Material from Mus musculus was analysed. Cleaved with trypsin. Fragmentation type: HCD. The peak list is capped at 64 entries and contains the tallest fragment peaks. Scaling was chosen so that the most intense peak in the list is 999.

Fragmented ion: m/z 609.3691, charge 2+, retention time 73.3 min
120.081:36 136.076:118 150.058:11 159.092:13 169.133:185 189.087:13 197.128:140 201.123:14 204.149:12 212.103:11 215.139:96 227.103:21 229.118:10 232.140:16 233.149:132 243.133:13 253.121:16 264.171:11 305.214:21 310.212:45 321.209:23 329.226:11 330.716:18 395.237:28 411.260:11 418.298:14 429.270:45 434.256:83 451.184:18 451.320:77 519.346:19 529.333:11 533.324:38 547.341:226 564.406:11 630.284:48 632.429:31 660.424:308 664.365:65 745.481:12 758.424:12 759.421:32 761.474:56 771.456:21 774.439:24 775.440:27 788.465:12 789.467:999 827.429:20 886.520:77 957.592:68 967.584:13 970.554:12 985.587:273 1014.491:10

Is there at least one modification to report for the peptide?
Yes, the peptide is modified: a TMTpro tag on the N-terminus.

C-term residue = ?
Threonine, i.e. T.

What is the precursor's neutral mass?
The m/z less the proton mass (1.00728), all multiplied by 2, is 1216.724 Da.

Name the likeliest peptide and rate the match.
[+304.2071]-ELIEPVLT
Reliability: near certain, 99%

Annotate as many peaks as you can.
* 789.467 = b4
* 660.424 = b3
* 985.587 = b6
* 547.341 = b2
* 169.133 = internal PV-CO
* 197.128 = internal PV
* 233.149 = y2
* 215.139 = y2-H2O
* 434.256 = b1
* 886.520 = b5
* 957.592 = a6
* 761.474 = a4
* 310.212 = internal PVL
* 429.270 = y4
* 632.429 = a3
* 305.214 = whole tag
* 227.103 = internal EP
* 771.456 = b4-H2O
* 519.346 = a2
* 967.584 = b6-H2O
* 243.133 = internal IE
* 411.260 = y4-H2O
* 529.333 = b2-H2O

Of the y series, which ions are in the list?
y2 and y4.

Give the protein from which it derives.
Protein VAC14 homolog (Vac14, Q80WQ2), residues 93 to 100.

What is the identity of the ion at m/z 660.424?
m/z 660.424 = b3; the first 3 residues (ELI), charge 1+.